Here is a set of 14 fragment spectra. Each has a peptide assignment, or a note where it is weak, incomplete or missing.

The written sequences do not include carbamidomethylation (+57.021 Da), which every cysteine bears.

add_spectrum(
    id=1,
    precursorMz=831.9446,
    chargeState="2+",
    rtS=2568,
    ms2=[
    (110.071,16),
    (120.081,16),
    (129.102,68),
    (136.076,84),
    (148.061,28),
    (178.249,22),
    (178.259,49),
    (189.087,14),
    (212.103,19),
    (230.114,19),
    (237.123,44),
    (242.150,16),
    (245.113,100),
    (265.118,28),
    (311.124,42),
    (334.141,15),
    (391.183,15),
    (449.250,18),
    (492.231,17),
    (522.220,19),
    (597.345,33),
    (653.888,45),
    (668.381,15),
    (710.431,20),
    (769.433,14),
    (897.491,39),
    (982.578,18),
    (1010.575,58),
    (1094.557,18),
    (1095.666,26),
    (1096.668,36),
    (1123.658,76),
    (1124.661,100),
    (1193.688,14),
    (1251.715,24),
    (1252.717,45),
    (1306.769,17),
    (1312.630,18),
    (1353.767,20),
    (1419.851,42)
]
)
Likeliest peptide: GATLARAQQLIQTYE
Estimated confidence: 0.99
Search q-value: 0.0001
Fragment annotation:
- y1, 148.061
- y2, 311.124
- b3, 230.114
- b8, 769.433
- b9, 897.491
- b9 2+, 449.250
- b10, 1010.575
- b11, 1123.658
- b12, 1251.715
- y4-H2O, 522.220
- b3-H2O, 212.103
- a10, 982.578
- a11, 1095.666
- immonium Y, 136.076
- b11 M+1, 1124.661

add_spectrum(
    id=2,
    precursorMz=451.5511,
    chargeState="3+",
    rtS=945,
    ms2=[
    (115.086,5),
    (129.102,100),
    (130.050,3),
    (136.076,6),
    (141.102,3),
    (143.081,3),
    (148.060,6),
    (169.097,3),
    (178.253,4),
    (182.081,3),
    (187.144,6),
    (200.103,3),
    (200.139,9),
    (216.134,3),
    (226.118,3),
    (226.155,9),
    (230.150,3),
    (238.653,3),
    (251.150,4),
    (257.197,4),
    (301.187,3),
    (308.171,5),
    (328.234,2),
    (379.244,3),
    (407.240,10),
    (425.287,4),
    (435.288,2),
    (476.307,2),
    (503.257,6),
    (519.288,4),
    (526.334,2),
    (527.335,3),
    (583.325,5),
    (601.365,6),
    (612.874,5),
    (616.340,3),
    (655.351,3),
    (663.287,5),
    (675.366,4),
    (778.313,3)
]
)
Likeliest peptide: IHGVPADCARQE
Estimated confidence: 0.99
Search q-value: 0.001
Fragment annotation:
- y1, 148.060
- y4, 503.257
- y5, 663.287
- y6, 778.313
- b2, 251.150
- b3, 308.171
- b4, 407.240
- y1-H2O, 130.050
- a4, 379.244

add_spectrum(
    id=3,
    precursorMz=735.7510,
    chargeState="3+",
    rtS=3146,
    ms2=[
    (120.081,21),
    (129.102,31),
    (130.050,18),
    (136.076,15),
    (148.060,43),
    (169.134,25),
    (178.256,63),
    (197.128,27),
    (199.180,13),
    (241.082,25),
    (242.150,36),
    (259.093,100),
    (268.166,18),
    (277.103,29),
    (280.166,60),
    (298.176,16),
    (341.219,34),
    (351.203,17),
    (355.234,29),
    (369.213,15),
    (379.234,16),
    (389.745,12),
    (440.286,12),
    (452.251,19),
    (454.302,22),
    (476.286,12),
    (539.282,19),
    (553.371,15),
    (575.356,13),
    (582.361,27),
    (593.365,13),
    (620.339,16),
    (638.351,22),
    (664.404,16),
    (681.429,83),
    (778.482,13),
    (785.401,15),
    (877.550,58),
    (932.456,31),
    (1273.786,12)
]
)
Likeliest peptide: LQLVQVPVPVTVPVATTSVEE
Estimated confidence: 0.99
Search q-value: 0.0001
Fragment annotation:
- y1, 148.060
- y2, 277.103
- y9, 932.456
- b2, 242.150
- b3, 355.234
- b4, 454.302
- b5, 582.361
- b6, 681.429
- b7, 778.482
- b8, 877.550
- b12, 1273.786
- y1-H2O, 130.050
- y2-H2O, 259.093
- b6-NH3, 664.404
- int(VP-CO), 169.134
- int(VP), 197.128
- int(PVA), 268.166
- int(PVT-H2O), 280.166
- int(PVT), 298.176
- int(QLV), 341.219
- int(PVAT), 369.213
- int(LVQV), 440.286
- int(PVPVTV), 593.365

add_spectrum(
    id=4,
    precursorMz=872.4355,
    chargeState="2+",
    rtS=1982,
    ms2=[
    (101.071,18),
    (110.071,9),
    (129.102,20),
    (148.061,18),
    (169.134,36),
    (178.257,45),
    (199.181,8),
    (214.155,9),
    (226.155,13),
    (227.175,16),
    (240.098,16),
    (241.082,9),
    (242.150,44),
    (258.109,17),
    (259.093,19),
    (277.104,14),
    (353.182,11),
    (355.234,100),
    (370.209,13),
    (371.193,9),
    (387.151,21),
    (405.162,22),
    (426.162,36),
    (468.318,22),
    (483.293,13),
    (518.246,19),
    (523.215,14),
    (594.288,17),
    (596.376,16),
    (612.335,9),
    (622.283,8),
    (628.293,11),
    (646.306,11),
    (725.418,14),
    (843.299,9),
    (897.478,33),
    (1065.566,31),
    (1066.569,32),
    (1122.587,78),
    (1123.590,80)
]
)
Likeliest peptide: (pyro)-QQEGPVGPAPSRPALQE
Estimated confidence: 0.99
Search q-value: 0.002
Fragment annotation:
- y1, 148.061
- y8, 897.478
- y10, 1065.566
- y11, 1122.587
- b2, 240.098
- b4, 426.162
- b5, 523.215
- b6, 622.283
- b12 2+, 594.288
- y2-H2O, 258.109
- y2-NH3, 259.093
- y3-H2O, 371.193
- int(PAPS), 353.182
- immonium Q, 101.071
- y10 M+1, 1066.569
- y11 M+1, 1123.590

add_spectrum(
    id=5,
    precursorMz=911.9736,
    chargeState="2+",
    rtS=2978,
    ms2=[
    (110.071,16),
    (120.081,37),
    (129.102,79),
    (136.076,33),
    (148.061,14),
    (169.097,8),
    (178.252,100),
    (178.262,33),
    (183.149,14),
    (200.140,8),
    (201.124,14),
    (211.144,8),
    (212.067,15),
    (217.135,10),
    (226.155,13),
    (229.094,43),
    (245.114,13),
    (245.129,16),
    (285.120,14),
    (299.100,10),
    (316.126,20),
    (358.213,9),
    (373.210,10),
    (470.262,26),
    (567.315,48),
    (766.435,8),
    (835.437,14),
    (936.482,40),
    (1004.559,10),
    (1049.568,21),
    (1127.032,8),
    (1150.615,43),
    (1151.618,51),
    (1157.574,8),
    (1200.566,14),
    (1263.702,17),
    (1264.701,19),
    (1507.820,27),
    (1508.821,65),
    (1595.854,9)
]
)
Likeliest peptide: NNSPFLTITSMTRVIE
Estimated confidence: 0.99
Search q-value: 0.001
Fragment annotation:
- y1, 148.061
- y7, 835.437
- y8, 936.482
- y9, 1049.568
- y10, 1150.615
- y11, 1263.702
- y13, 1507.820
- b2, 229.094
- b3, 316.126
- b2-NH3, 212.067
- b3-NH3, 299.100
- int(PFL), 358.213
- immonium F, 120.081
- y10 M+1, 1151.618
- y11 M+1, 1264.701

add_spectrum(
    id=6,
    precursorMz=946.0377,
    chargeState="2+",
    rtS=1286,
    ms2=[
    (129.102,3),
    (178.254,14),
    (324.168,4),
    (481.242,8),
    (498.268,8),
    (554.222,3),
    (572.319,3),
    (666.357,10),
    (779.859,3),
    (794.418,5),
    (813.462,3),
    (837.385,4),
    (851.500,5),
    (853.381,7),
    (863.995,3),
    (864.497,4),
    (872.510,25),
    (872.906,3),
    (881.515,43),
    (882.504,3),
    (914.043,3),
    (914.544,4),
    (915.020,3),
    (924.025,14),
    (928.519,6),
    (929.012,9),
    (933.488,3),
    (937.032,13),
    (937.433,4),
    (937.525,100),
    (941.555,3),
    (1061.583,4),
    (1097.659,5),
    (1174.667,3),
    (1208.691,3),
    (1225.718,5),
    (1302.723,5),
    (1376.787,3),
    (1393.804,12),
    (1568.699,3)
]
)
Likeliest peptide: KGTWVQLKRQPAPPRE
Estimated confidence: 0.90
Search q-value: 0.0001
Fragment annotation:
- y4, 498.268
- y6, 666.357
- y7, 794.418
- b5, 572.319
- b7, 813.462
- b8, 941.555
- b9, 1097.659
- b10, 1225.718
- b12, 1393.804
- b15 2+, 872.510
- y4-NH3, 481.242
- y8-NH3, 933.488
- y9-NH3, 1061.583
- y10-NH3, 1174.667
- y11-NH3, 1302.723
- b10-NH3, 1208.691
- b12-NH3, 1376.787
- b15-NH3 2+, 863.995
- p-H2O 2+, 937.032
- p-NH3 2+, 937.525
- b15-NH3 2+ M+1, 864.497

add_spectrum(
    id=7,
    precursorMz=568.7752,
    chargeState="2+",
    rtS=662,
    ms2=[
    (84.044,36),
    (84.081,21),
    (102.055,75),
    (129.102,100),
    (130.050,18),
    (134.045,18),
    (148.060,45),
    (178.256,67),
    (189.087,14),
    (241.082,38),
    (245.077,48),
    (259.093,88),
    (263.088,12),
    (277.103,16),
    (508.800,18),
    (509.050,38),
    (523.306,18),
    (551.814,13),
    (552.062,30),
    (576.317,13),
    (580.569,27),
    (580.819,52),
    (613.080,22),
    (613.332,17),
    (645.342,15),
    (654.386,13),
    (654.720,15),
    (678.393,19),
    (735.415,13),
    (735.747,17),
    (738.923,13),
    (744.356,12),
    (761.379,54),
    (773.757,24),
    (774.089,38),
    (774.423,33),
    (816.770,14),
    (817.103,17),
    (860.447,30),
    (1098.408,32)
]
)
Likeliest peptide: TSAKTASNVEE
Estimated confidence: 0.90
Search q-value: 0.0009
Fragment annotation:
- y1, 148.060
- y2, 277.103
- b2, 189.087
- b8, 761.379
- b9, 860.447
- y1-H2O, 130.050
- y2-H2O, 259.093
- b8-NH3, 744.356
- immonium E-H2O, 84.044
- immonium K-NH3, 84.081
- immonium E, 102.055

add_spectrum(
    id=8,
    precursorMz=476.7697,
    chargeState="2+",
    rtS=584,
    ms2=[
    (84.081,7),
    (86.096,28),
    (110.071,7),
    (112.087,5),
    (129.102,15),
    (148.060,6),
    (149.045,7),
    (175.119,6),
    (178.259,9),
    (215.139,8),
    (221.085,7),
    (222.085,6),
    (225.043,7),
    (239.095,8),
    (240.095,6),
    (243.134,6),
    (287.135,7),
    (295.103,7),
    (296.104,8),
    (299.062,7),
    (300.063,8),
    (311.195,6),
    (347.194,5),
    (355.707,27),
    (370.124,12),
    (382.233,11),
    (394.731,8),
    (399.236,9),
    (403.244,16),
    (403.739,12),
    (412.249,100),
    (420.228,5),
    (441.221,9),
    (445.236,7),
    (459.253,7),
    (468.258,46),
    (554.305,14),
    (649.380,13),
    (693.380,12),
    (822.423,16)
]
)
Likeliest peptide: IERIHRE
Estimated confidence: 0.99
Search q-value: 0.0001
Fragment annotation:
- y1, 148.060
- y3, 441.221
- y4, 554.305
- y5 2+, 355.707
- y6 2+, 420.228
- b2, 243.134
- b3, 399.236
- b5, 649.380
- b6 2+, 403.244
- y2-NH3, 287.135
- y5-NH3, 693.380
- y5-NH3 2+, 347.194
- y6-NH3, 822.423
- b6-NH3 2+, 394.731
- a2, 215.139
- p-NH3 2+, 468.258
- immonium L/I, 86.096
- immonium H, 110.071
- immonium R-NH3, 112.087

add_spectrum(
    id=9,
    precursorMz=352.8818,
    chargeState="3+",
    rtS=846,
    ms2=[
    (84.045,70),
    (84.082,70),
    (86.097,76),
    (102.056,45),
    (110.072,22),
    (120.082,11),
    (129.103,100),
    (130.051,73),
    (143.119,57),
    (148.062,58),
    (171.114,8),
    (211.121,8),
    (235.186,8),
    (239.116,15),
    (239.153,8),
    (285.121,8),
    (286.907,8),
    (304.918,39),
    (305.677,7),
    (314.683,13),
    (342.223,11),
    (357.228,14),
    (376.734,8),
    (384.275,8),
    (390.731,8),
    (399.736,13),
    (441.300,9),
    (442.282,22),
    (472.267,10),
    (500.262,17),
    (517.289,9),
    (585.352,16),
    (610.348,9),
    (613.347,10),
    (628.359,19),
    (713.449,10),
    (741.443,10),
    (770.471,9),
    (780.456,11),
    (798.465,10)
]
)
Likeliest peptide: VRKLKFHE
Estimated confidence: 0.85
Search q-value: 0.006
Fragment annotation:
- y1, 148.062
- y2, 285.121
- b3, 384.275
- y1-H2O, 130.051
- b2-NH3, 239.153
- immonium E-H2O, 84.045
- immonium K-NH3, 84.082
- immonium L/I, 86.097
- immonium E, 102.056
- immonium H, 110.072
- immonium F, 120.082

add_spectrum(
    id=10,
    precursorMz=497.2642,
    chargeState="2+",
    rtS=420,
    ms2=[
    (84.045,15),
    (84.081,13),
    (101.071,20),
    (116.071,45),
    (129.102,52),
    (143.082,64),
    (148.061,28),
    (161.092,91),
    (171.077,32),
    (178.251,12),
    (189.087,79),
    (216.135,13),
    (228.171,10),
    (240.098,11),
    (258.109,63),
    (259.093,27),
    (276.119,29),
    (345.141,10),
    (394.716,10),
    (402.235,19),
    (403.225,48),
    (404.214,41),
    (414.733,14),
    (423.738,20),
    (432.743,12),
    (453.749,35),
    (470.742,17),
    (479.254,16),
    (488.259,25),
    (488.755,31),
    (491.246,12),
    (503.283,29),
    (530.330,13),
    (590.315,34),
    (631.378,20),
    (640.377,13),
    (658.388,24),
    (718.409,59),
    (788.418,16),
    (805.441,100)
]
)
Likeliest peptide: STSSKVKQE
Estimated confidence: 0.99
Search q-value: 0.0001
Fragment annotation:
- y1, 148.061
- y3, 404.214
- y4, 503.283
- y5, 631.378
- y7, 805.441
- y7 2+, 403.225
- y8 2+, 453.749
- b2, 189.087
- b3, 276.119
- b5, 491.246
- b6, 590.315
- b7, 718.409
- b8 2+, 423.738
- y2-NH3, 259.093
- y7-NH3, 788.418
- b2-H2O, 171.077
- b3-H2O, 258.109
- b4-H2O, 345.141
- b8-H2O 2+, 414.733
- a2, 161.092
- p-H2O 2+, 488.259
- p-NH3 2+, 488.755
- int(SK), 216.135
- int(KV), 228.171
- int(SSKV), 402.235
- immonium E-H2O, 84.045
- immonium K-NH3, 84.081
- immonium Q, 101.071

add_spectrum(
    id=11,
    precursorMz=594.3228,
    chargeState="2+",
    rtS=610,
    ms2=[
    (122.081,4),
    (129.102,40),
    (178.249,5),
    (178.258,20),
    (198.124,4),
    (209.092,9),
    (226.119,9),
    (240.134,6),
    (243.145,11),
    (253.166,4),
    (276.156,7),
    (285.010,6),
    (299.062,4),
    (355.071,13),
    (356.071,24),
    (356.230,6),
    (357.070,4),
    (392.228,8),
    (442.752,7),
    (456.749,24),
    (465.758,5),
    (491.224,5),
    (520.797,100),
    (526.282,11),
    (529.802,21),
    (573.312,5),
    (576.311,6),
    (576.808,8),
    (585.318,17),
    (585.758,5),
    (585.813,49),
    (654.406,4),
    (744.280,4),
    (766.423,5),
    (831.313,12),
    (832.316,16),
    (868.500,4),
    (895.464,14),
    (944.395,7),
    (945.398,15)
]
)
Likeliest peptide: LRRVEEEKE
Estimated confidence: 0.99
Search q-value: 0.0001
Fragment annotation:
- y2, 276.156
- b5, 654.406
- b6 2+, 392.228
- b7 2+, 456.749
- b8 2+, 520.797
- b2-NH3, 253.166
- b6-NH3, 766.423
- b7-NH3, 895.464
- p-H2O 2+, 585.318
- p-NH3 2+, 585.813

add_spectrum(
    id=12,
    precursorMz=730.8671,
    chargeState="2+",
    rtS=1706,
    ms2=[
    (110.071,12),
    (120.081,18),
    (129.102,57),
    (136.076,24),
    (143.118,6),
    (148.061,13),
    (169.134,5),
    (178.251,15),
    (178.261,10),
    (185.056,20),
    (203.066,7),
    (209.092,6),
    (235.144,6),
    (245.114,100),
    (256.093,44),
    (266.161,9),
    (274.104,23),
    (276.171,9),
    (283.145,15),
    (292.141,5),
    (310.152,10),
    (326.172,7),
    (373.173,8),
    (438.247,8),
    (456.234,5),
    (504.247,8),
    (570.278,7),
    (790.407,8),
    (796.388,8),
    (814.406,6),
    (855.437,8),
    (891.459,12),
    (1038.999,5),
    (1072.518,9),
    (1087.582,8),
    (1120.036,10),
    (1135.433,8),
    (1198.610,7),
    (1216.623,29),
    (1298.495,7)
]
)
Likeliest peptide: (ac)-AFKDTGKTPVEPE
Estimated confidence: 0.98
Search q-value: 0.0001
Fragment annotation:
- y1, 148.061
- y2, 245.114
- y5, 570.278
- y10, 1072.518
- b4, 504.247
- b7, 790.407
- b8, 891.459
- b10, 1087.582
- b11, 1216.623
- b11-H2O, 1198.610
- int(DTG-H2O), 256.093
- int(DTG), 274.104
- int(PVE), 326.172
- immonium F, 120.081

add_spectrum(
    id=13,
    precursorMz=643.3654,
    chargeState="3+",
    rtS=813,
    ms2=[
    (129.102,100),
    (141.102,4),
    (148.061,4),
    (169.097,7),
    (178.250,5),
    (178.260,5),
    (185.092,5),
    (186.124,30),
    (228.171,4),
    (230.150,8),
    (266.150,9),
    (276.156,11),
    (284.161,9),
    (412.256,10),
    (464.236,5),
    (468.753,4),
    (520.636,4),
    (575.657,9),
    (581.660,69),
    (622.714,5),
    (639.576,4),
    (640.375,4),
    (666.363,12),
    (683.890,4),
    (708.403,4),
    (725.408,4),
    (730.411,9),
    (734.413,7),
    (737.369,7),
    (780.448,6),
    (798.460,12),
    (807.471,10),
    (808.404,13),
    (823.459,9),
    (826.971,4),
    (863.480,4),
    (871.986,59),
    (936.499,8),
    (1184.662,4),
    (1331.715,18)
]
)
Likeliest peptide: GKPSVKPAQVKASSVSTKE
Estimated confidence: 0.99
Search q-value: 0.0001
Fragment annotation:
- y1, 148.061
- y2, 276.156
- y4, 464.236
- y7, 737.369
- y8, 808.404
- y9, 936.499
- y9 2+, 468.753
- y13, 1331.715
- y13 2+, 666.363
- y14 2+, 730.411
- y16 2+, 823.459
- y17 2+, 871.986
- y17 3+, 581.660
- b2, 186.124
- b17 2+, 826.971
- y17-NH3 2+, 863.480
- b2-NH3, 169.097
- b3-NH3, 266.150
- int(PS), 185.092
- int(VK), 228.171
- int(TK), 230.150
- int(PSV), 284.161
- int(KPSV), 412.256

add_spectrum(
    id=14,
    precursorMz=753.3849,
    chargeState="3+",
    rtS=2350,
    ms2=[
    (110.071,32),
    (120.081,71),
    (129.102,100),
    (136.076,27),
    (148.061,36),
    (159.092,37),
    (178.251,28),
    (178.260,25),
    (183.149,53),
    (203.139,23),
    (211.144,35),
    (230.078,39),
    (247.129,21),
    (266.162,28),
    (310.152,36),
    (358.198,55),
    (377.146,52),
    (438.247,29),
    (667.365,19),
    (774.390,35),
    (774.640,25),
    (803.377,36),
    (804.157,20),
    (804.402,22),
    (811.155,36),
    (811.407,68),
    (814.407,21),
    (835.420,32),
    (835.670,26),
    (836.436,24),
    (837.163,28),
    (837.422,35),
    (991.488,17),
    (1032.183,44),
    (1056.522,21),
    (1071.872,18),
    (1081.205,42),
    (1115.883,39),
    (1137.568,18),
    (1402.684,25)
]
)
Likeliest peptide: NDFVTLKKDVDNAYM(ox)IKVE
Estimated confidence: 0.60
Fragment annotation:
- y1, 148.061
- y2, 247.129
- b2, 230.078
- b3, 377.146
- y3-NH3, 358.198
- immonium F, 120.081
- immonium Y, 136.076

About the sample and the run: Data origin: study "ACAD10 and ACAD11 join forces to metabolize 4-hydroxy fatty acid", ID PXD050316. The sample is from Homo sapiens. Conditions of this sample: material: cell lysate affinity pull-down; extract: anti-HA pull-down. Digestion: Glu-C. Tandem mass spectra were obtained on Orbitrap Fusion Lumos by means of HCD fragmentation.